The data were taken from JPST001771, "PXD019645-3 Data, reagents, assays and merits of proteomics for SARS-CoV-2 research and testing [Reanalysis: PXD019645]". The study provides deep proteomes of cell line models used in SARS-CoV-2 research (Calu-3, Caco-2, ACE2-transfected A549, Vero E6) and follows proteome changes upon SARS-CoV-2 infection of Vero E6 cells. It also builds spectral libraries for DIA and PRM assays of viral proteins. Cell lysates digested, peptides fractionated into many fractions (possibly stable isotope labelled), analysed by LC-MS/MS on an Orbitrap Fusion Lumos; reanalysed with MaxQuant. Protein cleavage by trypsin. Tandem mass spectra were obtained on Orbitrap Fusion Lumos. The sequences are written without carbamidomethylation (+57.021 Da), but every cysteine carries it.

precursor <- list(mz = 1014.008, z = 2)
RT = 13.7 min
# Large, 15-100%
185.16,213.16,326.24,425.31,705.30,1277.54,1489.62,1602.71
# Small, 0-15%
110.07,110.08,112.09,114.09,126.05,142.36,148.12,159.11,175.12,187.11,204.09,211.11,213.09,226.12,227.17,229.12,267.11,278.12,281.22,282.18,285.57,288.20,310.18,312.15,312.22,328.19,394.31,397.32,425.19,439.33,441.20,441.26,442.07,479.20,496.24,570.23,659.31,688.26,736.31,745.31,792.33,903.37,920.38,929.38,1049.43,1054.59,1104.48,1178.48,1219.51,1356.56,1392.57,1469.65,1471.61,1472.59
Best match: LVLVLPDVEEQSPESCGR (prob. 0.99)
Mods: only the fixed ones
Chemical formula: C86H143N23O31S
Calculated monoisotopic mass: 2026.0041 Da
Bonds covered: 12 of 17
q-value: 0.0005
Measured neutral mass: 2026.001 Da
Order not shown by the fragments: L1-V2, V8-E9, P13-E14, S15-G17
Fragment annotation: 175.12: y1; 479.20: y4; 705.30: y6; 792.33: y7; 920.38: y8; 1049.43: y9; 1277.54: y11; 1392.57: y12; 1489.62: y13; 745.31: y13++; 1602.71: y14; 213.16: b2; 326.24: b3; 425.31: b4; 903.37: y8-NH3; 1471.61: y13-H2O; 1472.59: y13-NH3; 736.31: y13-H2O++; 185.16: a2; 397.32: a4; 211.11: internal VE-H2O; 213.09: internal PD; 229.12: internal VE; 312.15: internal PDV; 312.22: internal VLV; 441.20: internal PDVE; 112.09: immonium R-NH3